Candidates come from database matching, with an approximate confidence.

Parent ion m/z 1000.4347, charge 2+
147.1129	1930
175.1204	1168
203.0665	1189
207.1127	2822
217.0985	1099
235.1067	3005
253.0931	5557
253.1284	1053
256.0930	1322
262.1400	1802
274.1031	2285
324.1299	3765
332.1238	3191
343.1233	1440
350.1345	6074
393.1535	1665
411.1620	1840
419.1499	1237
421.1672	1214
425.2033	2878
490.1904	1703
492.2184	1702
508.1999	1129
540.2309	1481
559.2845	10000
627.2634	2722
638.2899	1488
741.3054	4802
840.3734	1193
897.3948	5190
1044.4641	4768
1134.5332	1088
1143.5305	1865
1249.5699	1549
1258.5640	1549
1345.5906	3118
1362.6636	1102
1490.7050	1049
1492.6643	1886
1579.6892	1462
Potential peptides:
1) FSDASFSDVFGVNSDYDK (confident)
Modifications: none; Theoretical neutral mass: 1998.8483 Da; Precursor error: +3.3 ppm; Share of listed intensity explained: 63%; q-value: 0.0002; Protein's organism: Caenorhabditis elegans; Observed mass: 1998.855 Da; Order not fixed by the main ion series: F1-S2
Fragment matches:
147.1129	y1+ +K
262.1400	y2+ +D
425.2033	y3+ +Y
540.2309	y4+ +D
627.2634	y5+ +S
741.3054	y6+ +N
840.3734	y7+ +V
897.3948	y8+ +G
1044.4641	y9+ +F
1143.5305	y10+ +V
1258.5640	y11+ +D
1345.5906	y12+ +S
1492.6643	y13+ +F
1579.6892	y14+ +S
235.1067	b2+ +FS
350.1345	b3+ +D
421.1672	b4+ +A
508.1999	b5+ +S
217.0985	b2-H2O+
332.1238	b3-H2O+
490.1904	b5-H2O+
207.1127	a2+
203.0665	SD internal
256.0930	SDA-H2O internal
274.1031	SDA internal

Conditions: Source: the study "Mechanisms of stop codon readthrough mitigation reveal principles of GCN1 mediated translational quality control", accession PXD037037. Organisms in this study: Caenorhabditis elegans and Homo sapiens. For digestion, trypsin was used. Instrument and fragmentation method: Q Exactive HF, HCD.